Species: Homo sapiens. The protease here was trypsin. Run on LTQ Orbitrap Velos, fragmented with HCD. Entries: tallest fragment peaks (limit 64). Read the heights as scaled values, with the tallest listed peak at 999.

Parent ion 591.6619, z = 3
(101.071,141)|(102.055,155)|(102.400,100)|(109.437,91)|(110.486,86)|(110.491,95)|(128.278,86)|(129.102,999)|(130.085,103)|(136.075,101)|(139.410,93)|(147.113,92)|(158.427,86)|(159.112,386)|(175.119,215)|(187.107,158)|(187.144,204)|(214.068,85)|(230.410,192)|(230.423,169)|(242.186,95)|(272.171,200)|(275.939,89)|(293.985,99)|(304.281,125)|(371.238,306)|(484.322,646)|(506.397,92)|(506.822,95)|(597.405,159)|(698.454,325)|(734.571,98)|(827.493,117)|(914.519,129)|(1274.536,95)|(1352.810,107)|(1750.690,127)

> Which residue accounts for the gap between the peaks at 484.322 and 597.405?
The peaks are 113.083 apart, matching leucine or isoleucine (L/I) with residue mass 113.084.

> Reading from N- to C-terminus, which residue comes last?
R, that is, arginine.

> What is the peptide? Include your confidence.
LKSVESSQSETLIVPR
Confidence: 0.99

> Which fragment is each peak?
m/z 101.071: Q immonium
m/z 102.055: E immonium
m/z 175.119: y1
m/z 242.186: b2
m/z 272.171: y2
m/z 371.238: y3
m/z 484.322: y4
m/z 597.405: y5
m/z 698.454: y6
m/z 827.493: y7
m/z 914.519: y8

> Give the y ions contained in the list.
y1, y2, y3, y4, y5, y6, y7 and y8.

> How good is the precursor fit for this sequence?
theoretical_mz=591.6633; error=-2.3 ppm.

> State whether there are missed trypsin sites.
The count is 1, after K2.

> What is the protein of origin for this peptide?
Golgin subfamily A member 4 (GOLGA4, Q13439), residues 1695 to 1710.